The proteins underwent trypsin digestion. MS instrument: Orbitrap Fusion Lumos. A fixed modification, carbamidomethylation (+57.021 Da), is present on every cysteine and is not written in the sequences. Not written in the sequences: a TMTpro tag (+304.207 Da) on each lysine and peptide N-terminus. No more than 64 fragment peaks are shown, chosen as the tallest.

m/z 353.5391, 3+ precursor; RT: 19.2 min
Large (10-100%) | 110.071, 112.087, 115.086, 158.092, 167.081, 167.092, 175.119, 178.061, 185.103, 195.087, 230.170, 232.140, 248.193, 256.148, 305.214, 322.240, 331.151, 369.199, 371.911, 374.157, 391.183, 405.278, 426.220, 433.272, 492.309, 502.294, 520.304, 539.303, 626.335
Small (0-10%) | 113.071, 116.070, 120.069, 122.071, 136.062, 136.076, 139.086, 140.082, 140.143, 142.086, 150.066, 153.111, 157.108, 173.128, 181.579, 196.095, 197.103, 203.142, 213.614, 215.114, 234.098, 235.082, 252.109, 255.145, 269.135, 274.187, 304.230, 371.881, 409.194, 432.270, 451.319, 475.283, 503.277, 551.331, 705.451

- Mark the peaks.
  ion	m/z
y1	175.119
y2	232.140
y3	369.199
y3^2	185.103
y4	426.220
y4^2	213.614
y5	539.303
y6	626.335
b1	433.272
b2	520.304
y1-H2O	157.108
y1-NH3	158.092
y2-NH3	215.114
y4-NH3	409.194
b2-H2O	502.294
b2-NH3	503.277
a1	405.278
a2	492.309
int(GH-CO)	167.092
int(GH)	195.087
int(GHG)	252.109
H immonium	110.071
R-NH3 immonium	112.087
cleaved tag	305.214

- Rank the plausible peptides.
  QSLGHGR
Conf.: 0.99